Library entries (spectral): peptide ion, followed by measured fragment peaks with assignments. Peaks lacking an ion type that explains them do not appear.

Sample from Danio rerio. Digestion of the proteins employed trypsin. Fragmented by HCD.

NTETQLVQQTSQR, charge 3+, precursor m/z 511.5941
  pico m/z 175.119, int. 30 <y1+>
  pico m/z 188.104, int. 14 <a2+>
  pico m/z 198.088, int. 7 <b2-H2O+>
  pico m/z 212.104, int. 6 <TQ-H2O internal>
  pico m/z 213.088, int. 7 <TE-H2O internal>
  pico m/z 216.098, int. 38 <b2+>
  pico m/z 228.135, int. 14 <VQ internal>
  pico m/z 230.114, int. 21 <TQ internal>
  pico m/z 231.098, int. 6 <TE internal>
  pico m/z 257.125, int. 6 <QQ internal>
  pico m/z 286.152, int. 6 <y2-NH3+>
  pico m/z 303.179, int. 8 <y2+>
  pico m/z 327.131, int. 10 <b3-H2O+>
  pico m/z 341.146, int. 16 <ETQ-H2O internal>
  pico m/z 343.199, int. 7 <TQL internal>
  pico m/z 345.141, int. 9 <b3+>
  pico m/z 359.157, int. 7 <ETQ internal>
  pico m/z 365.186, int. 20 <y6-H2O++>
  pico m/z 373.184, int. 5 <y3-NH3+>
  pico m/z 390.211, int. 30 <y3+>
  pico m/z 428.178, int. 16 <b4-H2O+>
  pico m/z 445.205, int. 5 <QQTS internal>
  pico m/z 446.189, int. 12 <b4+>
  pico m/z 491.258, int. 54 <y4+>
  pico m/z 556.238, int. 19 <b5-H2O+>
  pico m/z 574.250, int. 25 <b5+>
  pico m/z 601.310, int. 7 <y5-H2O+>
  pico m/z 602.289, int. 15 <y5-NH3+>
  pico m/z 619.317, int. 64 <y5+>
  pico m/z 669.322, int. 18 <b6-H2O+>
  pico m/z 670.310, int. 15 <b6-NH3+>
  pico m/z 687.333, int. 23 <b6+>
  pico m/z 729.367, int. 18 <y6-H2O+>
  pico m/z 730.350, int. 46 <y6-NH3+>
  pico m/z 747.376, int. 100 <y6+>
  pico m/z 829.415, int. 5 <y7-NH3+>
  pico m/z 846.445, int. 21 <y7+>
  pico m/z 959.533, int. 5 <y8+>
Estimated confidence: 99%